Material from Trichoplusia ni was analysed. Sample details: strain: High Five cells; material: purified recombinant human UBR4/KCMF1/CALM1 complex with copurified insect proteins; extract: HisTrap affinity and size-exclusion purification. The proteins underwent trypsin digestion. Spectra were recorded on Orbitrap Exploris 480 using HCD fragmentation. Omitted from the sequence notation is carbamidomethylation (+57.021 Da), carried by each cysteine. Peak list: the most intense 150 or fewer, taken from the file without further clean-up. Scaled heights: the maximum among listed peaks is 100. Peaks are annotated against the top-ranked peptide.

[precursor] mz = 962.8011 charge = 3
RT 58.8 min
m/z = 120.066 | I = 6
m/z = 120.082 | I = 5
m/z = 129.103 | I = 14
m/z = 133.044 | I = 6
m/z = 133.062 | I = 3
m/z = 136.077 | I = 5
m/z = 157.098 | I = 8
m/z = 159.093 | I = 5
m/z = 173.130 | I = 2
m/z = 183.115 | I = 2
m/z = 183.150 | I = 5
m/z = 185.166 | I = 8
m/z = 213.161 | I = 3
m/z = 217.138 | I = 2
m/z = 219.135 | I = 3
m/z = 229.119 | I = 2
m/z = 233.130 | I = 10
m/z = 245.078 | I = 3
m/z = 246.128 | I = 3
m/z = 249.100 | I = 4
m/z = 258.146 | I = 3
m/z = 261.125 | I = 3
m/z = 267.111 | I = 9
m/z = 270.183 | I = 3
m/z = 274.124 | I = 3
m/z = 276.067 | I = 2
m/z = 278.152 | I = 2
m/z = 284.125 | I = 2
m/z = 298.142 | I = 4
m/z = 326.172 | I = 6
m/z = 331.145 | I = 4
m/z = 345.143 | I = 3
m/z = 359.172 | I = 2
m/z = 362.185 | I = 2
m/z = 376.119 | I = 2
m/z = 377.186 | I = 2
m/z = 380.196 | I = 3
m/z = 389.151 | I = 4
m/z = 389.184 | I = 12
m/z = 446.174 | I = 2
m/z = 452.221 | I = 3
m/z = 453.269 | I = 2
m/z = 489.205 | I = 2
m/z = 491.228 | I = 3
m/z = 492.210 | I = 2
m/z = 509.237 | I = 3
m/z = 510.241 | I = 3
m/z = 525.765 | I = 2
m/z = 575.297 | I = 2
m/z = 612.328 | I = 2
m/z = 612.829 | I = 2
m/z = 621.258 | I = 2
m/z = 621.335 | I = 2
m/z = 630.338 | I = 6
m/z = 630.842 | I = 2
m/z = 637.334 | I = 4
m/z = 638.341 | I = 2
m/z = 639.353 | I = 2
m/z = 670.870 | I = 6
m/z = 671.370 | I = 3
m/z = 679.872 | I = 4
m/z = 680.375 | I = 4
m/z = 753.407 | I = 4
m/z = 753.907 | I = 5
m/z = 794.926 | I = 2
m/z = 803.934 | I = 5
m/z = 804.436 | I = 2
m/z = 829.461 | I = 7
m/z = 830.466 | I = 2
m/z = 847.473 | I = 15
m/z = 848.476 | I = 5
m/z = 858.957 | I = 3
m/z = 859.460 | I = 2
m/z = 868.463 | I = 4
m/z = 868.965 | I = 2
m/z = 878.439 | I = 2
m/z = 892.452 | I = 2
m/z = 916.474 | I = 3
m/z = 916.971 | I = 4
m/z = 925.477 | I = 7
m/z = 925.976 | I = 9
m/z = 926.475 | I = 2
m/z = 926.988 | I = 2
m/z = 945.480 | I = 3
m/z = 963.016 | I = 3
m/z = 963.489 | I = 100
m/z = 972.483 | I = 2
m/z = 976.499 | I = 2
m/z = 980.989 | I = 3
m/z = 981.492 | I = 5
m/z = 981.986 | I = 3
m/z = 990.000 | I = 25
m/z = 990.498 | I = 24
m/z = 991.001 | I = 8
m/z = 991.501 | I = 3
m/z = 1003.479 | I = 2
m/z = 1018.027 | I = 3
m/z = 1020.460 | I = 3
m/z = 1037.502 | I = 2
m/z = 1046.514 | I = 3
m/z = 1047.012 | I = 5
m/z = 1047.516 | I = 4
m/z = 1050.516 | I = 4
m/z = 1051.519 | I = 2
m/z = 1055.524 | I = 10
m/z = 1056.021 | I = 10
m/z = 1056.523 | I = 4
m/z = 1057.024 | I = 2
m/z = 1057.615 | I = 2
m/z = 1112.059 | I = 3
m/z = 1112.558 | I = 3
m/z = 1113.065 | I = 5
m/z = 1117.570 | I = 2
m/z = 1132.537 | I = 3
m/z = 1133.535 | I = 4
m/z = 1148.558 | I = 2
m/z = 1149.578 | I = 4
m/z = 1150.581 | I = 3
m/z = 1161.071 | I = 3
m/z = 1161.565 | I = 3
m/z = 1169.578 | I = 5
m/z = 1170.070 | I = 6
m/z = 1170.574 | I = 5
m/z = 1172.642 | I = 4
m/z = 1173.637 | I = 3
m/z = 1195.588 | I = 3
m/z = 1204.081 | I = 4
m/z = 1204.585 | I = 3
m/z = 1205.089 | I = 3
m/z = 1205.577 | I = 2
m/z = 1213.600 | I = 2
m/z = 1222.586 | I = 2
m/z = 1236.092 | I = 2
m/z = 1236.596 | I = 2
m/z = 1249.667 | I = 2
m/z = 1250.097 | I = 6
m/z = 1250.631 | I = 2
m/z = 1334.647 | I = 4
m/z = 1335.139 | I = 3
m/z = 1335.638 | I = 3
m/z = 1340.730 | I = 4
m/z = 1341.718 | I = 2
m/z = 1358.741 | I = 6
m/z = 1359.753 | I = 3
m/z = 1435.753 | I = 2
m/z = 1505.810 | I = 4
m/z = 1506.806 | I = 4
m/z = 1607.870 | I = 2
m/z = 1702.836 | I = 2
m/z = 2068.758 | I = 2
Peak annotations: y1+ +T at 120.066, y2+ +V at 219.135, b2+ +EH at 267.111, b3+ +L at 380.196, b4+ +E at 509.237, b5+ +K at 637.334, b7+ +PI at 847.473, b9+ +PI at 1057.615, b10+ +D at 1172.642, b11++ +S at 630.338, b12+ +V at 1358.741, b12++ at 679.872, b13+ +F at 1505.810, b13++ at 753.407, b14++ +T at 803.934, b16++ +QD at 925.477, b17++ +E at 990.000, b18++ +M at 1055.524, b19++ +I at 1112.059, b20++ +D at 1169.578, b23++ +CIG at 1334.647, y3-H2O+ at 258.146, b2-H2O+ at 249.100, b3-H2O+ at 362.185, b4-H2O+ at 491.228, b7-H2O+ at 829.461, b11-H2O++ at 621.335, b12-H2O+ at 1340.730, b12-H2O++ at 670.870, b14-H2O++ at 794.926, b15-H2O++ at 858.957, b16-H2O++ at 916.474, b16-NH3++ at 916.971, b17-H2O++ at 980.989, b17-NH3++ at 981.492, b18-H2O++ at 1046.514, b18-NH3++ at 1047.012, b20-NH3++ at 1161.071, int(GV-CO) at 129.103, int(GV) at 157.098, int(ID) at 229.119, int(DE) at 245.078, int(CI-CO) at 246.128, int(IGV) at 270.183, int(CI) at 274.124, int(DC) at 276.067, int(PID) at 326.172, int(CIG) at 331.145, int(TQD) at 345.143, int(FTQ-H2O) at 359.172, int(DEM) at 376.119, int(FTQ) at 377.186, int(IDC) at 389.151, int(DCIG) at 446.174, int(DEMI) at 489.205, int(FTQD) at 492.210, Imm-F at 120.082, Imm-C(cam) at 133.044, b11++ iso1 at 630.842, b5+ iso1 at 638.341, b12-H2O++ iso1 at 671.370, b12++ iso1 at 680.375, b13++ iso1 at 753.907, b14++ iso1 at 804.436, b7-H2O+ iso1 at 830.466, b7+ iso1 at 848.476, b15-H2O++ iso1 at 859.460, b16++ iso1 at 925.976, b16++ iso2 at 926.475, b17-NH3++ iso1 at 981.986, b17++ iso1 at 990.498, b17++ iso2 at 991.001, b17++ iso3 at 991.501, b18-NH3++ iso1 at 1047.516, b18++ iso1 at 1056.021, b18++ iso2 at 1056.523, b18++ iso3 at 1057.024, b19++ iso1 at 1112.558, b19++ iso2 at 1113.065, b20-NH3++ iso1 at 1161.565, b20++ iso1 at 1170.070, b20++ iso2 at 1170.574, b10+ iso1 at 1173.637, b23++ iso1 at 1335.139, b23++ iso2 at 1335.638, b12+ iso1 at 1359.753, b13+ iso1 at 1506.806
Best hit: EHLEKPIPIDSVFTQDEMIDCIGVT
Match probability: 0.99
PTMs: only the fixed ones
Intensity explained: 59%
Source protein: 60S ribosomal protein L3 (LOC113506956, A0A7E5WYP5)
Protein positions: 199-223
Neutral mass: 2885.381 Da
Termini: one end was not made by the enzyme